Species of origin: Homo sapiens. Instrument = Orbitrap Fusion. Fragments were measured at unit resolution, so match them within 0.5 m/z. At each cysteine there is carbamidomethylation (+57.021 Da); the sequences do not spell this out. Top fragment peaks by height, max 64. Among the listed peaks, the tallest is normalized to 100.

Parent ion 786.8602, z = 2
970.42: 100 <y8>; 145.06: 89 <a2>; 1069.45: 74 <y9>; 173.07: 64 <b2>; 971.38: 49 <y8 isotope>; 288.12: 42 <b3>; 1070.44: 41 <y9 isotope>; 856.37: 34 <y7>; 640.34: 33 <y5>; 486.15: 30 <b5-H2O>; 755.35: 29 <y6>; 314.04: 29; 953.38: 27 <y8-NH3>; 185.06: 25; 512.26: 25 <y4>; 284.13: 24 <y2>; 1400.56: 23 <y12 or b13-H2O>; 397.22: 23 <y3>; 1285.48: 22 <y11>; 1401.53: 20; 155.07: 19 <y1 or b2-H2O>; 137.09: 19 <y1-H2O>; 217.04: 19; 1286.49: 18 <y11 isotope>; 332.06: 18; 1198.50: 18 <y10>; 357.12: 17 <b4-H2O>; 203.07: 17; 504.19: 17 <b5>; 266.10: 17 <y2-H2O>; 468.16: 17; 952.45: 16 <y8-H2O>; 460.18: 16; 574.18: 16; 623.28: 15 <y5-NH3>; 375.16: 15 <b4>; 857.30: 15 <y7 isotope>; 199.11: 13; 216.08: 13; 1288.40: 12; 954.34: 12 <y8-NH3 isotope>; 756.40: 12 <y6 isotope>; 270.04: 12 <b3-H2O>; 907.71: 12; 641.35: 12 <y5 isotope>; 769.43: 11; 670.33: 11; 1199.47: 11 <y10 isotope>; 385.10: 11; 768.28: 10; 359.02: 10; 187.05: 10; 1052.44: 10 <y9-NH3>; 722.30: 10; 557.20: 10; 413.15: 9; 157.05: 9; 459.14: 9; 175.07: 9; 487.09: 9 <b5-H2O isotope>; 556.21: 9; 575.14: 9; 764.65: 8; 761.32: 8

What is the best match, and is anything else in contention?
- TADSEVNTDQDIEK[+8.0142], probability 99%

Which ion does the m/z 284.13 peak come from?
The ion observed at m/z 284.13 is y2. It represents the last 2 residues (EK), charge 1+.